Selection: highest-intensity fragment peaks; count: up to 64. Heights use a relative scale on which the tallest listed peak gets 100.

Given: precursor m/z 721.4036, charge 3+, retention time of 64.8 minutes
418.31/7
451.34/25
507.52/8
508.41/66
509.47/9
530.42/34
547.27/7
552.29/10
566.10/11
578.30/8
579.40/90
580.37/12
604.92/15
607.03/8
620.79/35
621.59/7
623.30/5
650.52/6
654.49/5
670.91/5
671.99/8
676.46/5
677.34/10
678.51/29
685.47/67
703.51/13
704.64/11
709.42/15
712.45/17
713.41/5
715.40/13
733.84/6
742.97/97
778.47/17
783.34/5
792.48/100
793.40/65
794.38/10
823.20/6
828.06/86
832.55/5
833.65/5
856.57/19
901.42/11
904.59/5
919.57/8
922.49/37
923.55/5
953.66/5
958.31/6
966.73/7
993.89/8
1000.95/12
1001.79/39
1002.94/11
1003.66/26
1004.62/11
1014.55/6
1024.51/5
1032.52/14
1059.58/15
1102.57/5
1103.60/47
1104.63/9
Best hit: (+304.21)-LEGDLSLAHEDVAGK(+304.21) - 0.99
Chemical formula: C82[13C]14H158N20[15N]4O31; Cleavages seen: 12 of 14; Protein match: Protein AHNAK2 (AHNAK2, Q8IVF2); Neutral mass: 2161.189 Da
Peak assignments: 792.48 = b12++ | 742.97 = b11++ | 579.40 = y3 | 828.06 = b13++ | 685.47 = b10++ | 508.41 = y2 | 1103.60 = b8 | 922.49 = y6 | 620.79 = b9++ | 530.42 = y7++ | 678.51 = y4 | 451.34 = y1 | 856.57 = b14++ | 1059.58 = y7 | 1032.52 = b7 | 715.40 = precursor-H2O+++ | 580.37 = y3 M+1 | 901.42 = b6-H2O | 566.10 = y8++ | 552.29 = b8++ | 1104.63 = b8 M+1 | 509.47 = y2 M+1 | 919.57 = b6 | 418.31 = b1 | 547.27 = b2 | 1014.55 = b7-H2O | 733.84 = b11-H2O++ | 676.46 = b10-H2O++ | 923.55 = y6 M+1 | 832.55 = b5 | 904.59 = y6-H2O

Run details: Sample: Homo sapiens. Sample conditions: strain: neuroblastoma cell line expressing inducible ALK-BirA*; material: cells; extract: streptavidin pull-down of biotinylated proteins. The digestion used trypsin. Peptides were fragmented with CID and the spectra were recorded on Orbitrap Fusion Lumos. Fragments were measured at unit resolution, so match them within 0.5 m/z.